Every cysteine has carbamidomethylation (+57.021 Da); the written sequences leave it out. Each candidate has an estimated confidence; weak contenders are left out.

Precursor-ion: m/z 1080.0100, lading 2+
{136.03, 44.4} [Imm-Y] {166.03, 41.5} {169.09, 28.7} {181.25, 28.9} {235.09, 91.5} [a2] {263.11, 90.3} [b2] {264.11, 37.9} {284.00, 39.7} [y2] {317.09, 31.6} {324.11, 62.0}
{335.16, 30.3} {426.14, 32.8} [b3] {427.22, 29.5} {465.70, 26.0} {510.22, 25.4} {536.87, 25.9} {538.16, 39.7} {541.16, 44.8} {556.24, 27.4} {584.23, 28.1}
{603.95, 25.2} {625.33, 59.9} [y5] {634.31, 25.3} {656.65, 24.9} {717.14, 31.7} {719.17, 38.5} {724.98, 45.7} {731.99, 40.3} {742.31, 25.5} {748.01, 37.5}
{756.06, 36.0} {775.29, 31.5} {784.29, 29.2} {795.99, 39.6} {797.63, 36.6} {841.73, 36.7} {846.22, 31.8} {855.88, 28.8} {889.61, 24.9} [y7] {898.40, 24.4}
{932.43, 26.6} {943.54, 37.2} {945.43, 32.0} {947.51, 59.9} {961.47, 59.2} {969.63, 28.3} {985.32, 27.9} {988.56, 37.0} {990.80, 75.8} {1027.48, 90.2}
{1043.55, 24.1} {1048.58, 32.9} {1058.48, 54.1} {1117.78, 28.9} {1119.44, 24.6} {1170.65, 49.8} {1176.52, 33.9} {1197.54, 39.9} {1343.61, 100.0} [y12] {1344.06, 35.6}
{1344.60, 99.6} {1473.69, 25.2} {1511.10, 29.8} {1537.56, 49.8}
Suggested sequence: VYYCTEPASQATYVELHK
Posterior probability: 90%
Close rivals: none in contention
Modified residues: only the fixed ones | Theoretical neutral mass: 2158.0041 Da | Precursor error: +0.6 ppm | Explained intensity: 19% | Cleavages seen: 6 of 17 | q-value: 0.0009 | Precursor neutral mass: 2158.005 Da | Residues whose order the peaks leave open: V1-Y2, C4-E6, P7-A11, T12-Y13, V14-L16, H17-K18

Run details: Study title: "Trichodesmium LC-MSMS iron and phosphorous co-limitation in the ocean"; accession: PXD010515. organism=Trichodesmium erythraeum IMS101. Experimental condition: strain: IMS101. Digest: trypsin. Data acquired on Orbitrap Fusion. Fragment m/z values are accurate only to about 0.5.